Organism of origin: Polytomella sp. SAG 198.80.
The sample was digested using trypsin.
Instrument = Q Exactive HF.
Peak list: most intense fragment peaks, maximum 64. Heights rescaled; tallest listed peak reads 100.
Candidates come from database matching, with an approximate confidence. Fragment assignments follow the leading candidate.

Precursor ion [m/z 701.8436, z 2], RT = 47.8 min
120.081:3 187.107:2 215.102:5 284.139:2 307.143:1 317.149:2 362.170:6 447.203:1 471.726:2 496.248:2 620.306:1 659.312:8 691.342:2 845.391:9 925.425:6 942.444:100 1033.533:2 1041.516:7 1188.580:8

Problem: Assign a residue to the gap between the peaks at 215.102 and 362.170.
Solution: It works out to 147.068, which fits phenylalanine (F) (residue mass 147.068).

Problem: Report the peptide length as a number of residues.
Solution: 11 amino acid residues.

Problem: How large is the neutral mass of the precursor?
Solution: In daltons, 1401.673, from (m/z − 1.00728) × 2.

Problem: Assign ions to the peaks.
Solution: {"496.248": "y_4", "659.312": "y_5", "845.391": "y_6", "942.444": "y_7", "471.726": "y_7²⁺", "1041.516": "y_8", "1188.580": "y_9", "215.102": "b_2", "362.170": "b_3", "925.425": "y_7-NH3", "187.107": "a_2", "284.139": "internal PW", "447.203": "internal PWY", "120.081": "immonium F"}

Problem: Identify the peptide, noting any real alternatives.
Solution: DVFVPWYSAYR, 99%

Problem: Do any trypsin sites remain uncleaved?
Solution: No missed cleavages.

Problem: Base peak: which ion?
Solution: The ion y_7 accounts for m/z 942.444: the last 7 residues (PWYSAYR), charge 1+.

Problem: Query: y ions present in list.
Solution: y4, y5, y6, y7, y8 and y9.